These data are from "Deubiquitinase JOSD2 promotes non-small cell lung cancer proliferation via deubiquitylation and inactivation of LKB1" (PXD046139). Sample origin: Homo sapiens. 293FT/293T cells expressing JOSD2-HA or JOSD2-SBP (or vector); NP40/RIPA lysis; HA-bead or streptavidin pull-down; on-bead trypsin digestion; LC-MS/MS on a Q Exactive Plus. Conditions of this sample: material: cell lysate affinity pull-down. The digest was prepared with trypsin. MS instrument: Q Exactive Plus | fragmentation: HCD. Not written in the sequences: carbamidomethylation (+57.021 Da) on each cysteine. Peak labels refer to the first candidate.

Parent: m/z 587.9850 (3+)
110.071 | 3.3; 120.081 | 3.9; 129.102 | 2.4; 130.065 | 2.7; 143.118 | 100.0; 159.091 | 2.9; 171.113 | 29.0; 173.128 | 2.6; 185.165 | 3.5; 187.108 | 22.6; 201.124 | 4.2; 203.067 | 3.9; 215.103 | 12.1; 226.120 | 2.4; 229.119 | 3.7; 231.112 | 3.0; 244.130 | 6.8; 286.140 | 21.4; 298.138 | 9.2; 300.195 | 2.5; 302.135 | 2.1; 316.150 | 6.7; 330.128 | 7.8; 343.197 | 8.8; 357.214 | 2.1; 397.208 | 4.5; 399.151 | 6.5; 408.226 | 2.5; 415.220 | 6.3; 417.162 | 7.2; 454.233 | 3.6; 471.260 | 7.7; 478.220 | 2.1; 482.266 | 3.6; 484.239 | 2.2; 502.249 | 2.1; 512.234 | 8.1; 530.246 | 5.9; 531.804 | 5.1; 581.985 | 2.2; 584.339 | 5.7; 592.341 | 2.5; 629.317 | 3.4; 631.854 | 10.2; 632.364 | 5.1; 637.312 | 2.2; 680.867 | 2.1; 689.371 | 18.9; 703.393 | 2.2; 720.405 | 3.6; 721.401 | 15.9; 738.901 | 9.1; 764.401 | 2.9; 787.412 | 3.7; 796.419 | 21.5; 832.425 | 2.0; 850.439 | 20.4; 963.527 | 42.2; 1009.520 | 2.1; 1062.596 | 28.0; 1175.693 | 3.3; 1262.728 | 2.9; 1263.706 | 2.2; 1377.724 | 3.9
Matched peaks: a2 (143.118), y8 (963.527), b2 (171.113), y9 (1062.596), int(DV-28) (187.108), y14^2 (796.419), b3 (286.140), y7 (850.439), y12^2 (689.371), y6 (721.401), int(DV) (215.103), y11^2 (631.854), int(DSL-18) (298.138), y13^2 (738.901), y3 (343.197), int(DVD) (330.128), y4 (471.260), int(DVDS) (417.162), y2 (244.130), int(DSL) (316.150), int(VDSL) (415.220), y5 (584.339), y9^2 (531.804), int(SL) (201.124), y12 (1377.724), int(DS) (203.067), y14-18^2 (787.412), int(LD) (229.119), y4-17 (454.233), y8^2 (482.266), imm H (110.071), y10 (1175.693), y11 (1262.728), int(SL-28) (173.128), y2-18 (226.120), y1-18 (129.102), prec-18^3 (581.985), y12-17^2 (680.867), int(VDS) (302.135), y7-18 (832.425)
Rank 1: GLDVDSLVIEHIQVN[-17.0265]K
Conf.: moderate
Neutral mass: 1760.933 Da